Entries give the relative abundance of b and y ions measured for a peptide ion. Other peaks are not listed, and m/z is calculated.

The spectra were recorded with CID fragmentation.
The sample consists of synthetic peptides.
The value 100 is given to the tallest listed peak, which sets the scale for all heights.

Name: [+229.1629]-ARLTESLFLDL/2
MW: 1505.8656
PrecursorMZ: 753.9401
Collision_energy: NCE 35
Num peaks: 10
360.213 2 y3
500.803 4 b7^2+
507.281 2 y4
574.337 16 b8^2+
630.879 16 b9^2+
688.393 100 b10^2+
800.483 1 b5
1000.599 4 b7
1147.667 5 b8
1260.751 1 b9

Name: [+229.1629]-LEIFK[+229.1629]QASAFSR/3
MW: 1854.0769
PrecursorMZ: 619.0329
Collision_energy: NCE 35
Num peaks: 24
175.119 2 y1
262.151 6 y2
343.254 22 b1
409.219 8 y3
472.297 57 b2
480.257 10 y4
545.357 54 b5^2+
562.325 20 y8^2+
567.289 32 y5
585.381 38 b3
609.387 77 b6^2+
635.859 38 y9^2+
638.326 24 y6
644.905 44 b7^2+
688.421 60 b8^2+
692.401 90 y10^2+
723.940 100 b9^2+
732.449 13 b4
756.922 91 y11^2+
766.384 20 y7
797.474 79 b10^2+
840.990 100 b11^2+
1123.642 2 y8
1270.711 1 y9

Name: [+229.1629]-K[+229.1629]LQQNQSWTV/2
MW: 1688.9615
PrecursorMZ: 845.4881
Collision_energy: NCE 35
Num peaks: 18
405.213 1 y3
535.840 12 b5^2+
587.428 16 b1
599.869 57 b6^2+
620.304 2 y5
643.385 100 b7^2+
700.512 11 b2
734.347 1 y6
736.425 74 b8^2+
786.949 93 b9^2+
828.571 18 b3
956.629 16 b4
990.464 2 y8
1070.672 13 b5
1103.548 2 y9
1198.731 12 b6
1285.763 11 b7
1471.842 2 b8

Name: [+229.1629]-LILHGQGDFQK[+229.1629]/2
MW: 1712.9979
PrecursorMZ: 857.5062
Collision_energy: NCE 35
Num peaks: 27
343.254 39 b1
376.276 24 y1
446.284 1 b6^2+
456.338 63 b2
504.334 10 y2
532.309 2 b8^2+
569.422 73 b3
573.299 12 y8^2+
605.843 2 b9^2+
629.841 4 y9^2+
651.403 100 y3
669.872 2 b10^2+
686.383 13 y10^2+
706.481 48 b4
763.503 14 b5
766.430 7 y4
823.451 30 y5
891.561 14 b6
948.583 5 b7
951.510 10 y6
1008.531 90 y7
1063.610 63 b8
1145.590 61 y8
1210.678 8 b9
1258.674 32 y9
1338.737 9 b10
1371.758 13 y10

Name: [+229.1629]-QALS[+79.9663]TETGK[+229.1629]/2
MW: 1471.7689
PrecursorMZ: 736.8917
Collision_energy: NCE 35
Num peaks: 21
332.197 5 y4^2+
358.229 33 b1
376.276 99 y1
382.721 2 y5^2+
429.266 46 b2
433.297 28 y2
466.220 27 y6^2+
522.762 5 y7^2+
534.345 64 y3
542.350 51 b3
558.281 8 y8^2+
663.387 50 y4
709.348 100 b4
764.435 74 y5
810.396 10 b5
931.434 24 y6
939.439 22 b6
1040.486 11 b7
1044.518 10 y7
1097.508 14 b8
1115.555 14 y8

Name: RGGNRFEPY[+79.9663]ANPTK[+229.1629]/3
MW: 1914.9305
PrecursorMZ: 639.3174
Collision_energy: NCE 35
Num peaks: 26
214.130 1 b2
271.151 9 b3
287.692 2 y3^2+
344.686 5 b6^2+
376.276 9 y1
385.194 2 b4
409.207 100 b7^2+
457.733 2 b8^2+
477.323 3 y2
501.747 2 y6^2+
541.295 3 b5
550.273 9 y7^2+
574.376 30 y3
579.248 9 b9^2+
614.767 12 b10^2+
671.788 36 b11^2+
688.419 9 y4
759.456 4 y5
766.379 1 y10^2+
770.838 2 b13^2+
817.406 6 b7
823.401 5 y11^2+
851.911 6 y12^2+
880.422 4 y13^2+
1002.486 3 y6
1099.539 30 y7

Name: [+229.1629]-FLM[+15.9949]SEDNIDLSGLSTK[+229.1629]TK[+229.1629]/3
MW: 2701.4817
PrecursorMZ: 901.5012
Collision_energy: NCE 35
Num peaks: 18
377.239 14 b1
477.323 14 y2
490.323 14 b2
511.834 14 y5^2+
596.887 29 y7^2+
637.358 14 b3
640.403 14 y8^2+
696.945 100 y9^2+
754.458 14 y10^2+
868.022 57 y12^2+
925.535 14 y13^2+
968.460 29 b6
990.057 14 y14^2+
1022.661 29 y5
1033.573 14 y15^2+
1113.590 14 b16^2+
1164.114 29 b17^2+
1310.614 43 b9

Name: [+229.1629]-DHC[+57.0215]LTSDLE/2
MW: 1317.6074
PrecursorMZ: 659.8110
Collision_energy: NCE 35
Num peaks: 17
261.145 2 y2
345.197 5 b1
378.189 3 b4^2+
428.713 2 b5^2+
463.203 3 y4
472.229 1 b6^2+
482.256 3 b2
529.742 100 b7^2+
564.251 2 y5
586.284 35 b8^2+
642.287 7 b3
755.371 7 b4
837.366 1 y7
856.418 6 b5
943.451 2 b6
974.425 2 y8
1058.477 4 b7

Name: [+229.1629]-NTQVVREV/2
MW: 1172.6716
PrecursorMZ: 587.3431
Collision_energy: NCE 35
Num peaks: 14
247.129 3 y2
344.213 17 b1
403.230 11 y3
445.261 9 b2
464.282 100 b6^2+
502.298 9 y4
528.804 74 b7^2+
573.319 34 b3
601.367 9 y5
672.388 60 b4
729.425 11 y6
771.456 46 b5
830.473 20 y7
927.557 3 b6

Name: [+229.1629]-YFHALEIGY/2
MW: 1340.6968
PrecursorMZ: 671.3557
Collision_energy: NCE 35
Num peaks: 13
239.103 1 y2
352.187 2 y3
374.703 8 b4^2+
431.245 8 b5^2+
481.229 4 y4
495.766 100 b6^2+
540.302 2 b2
552.308 20 b7^2+
580.819 22 b8^2+
677.361 3 b3
748.398 5 b4
861.482 7 b5
990.525 7 b6